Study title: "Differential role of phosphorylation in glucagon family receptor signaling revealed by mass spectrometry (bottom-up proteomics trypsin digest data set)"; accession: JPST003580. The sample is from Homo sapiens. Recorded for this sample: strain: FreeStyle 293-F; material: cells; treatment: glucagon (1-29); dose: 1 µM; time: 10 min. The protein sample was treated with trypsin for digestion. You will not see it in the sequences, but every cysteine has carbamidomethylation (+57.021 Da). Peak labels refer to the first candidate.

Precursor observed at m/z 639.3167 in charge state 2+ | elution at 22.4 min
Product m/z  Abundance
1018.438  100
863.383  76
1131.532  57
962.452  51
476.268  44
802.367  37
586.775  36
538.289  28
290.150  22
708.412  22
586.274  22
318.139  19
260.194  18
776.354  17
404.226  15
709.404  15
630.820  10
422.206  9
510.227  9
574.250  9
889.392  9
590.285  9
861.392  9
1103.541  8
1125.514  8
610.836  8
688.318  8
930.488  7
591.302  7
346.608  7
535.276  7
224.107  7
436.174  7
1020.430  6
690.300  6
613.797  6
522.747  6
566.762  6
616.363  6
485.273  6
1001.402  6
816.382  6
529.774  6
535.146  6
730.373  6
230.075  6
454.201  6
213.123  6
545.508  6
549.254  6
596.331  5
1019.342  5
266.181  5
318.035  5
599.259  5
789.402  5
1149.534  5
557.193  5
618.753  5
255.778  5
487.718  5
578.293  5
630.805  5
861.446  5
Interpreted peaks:
260.19 y2
476.27 y4
591.30 y5
538.29 y9^2
574.25 b5
802.37 b7
889.39 b8
1018.44 b9
1131.53 b10
930.49 y8-17
529.77 y9-17^2
1001.40 b9-17
630.81 prec-17^2
Best match: SDQSRLDSELK (0.99)
Modifications: none | Formula: C51H88N16O22 | Calculated monoisotopic mass: 1276.6259 Da | Mass error: -5.5 ppm | Intensity explained: 38% | Bonds covered: 7 of 10 | From protein: Keratin, type II cytoskeletal 1 (KRT1, P04264) | Protein's organism: Homo sapiens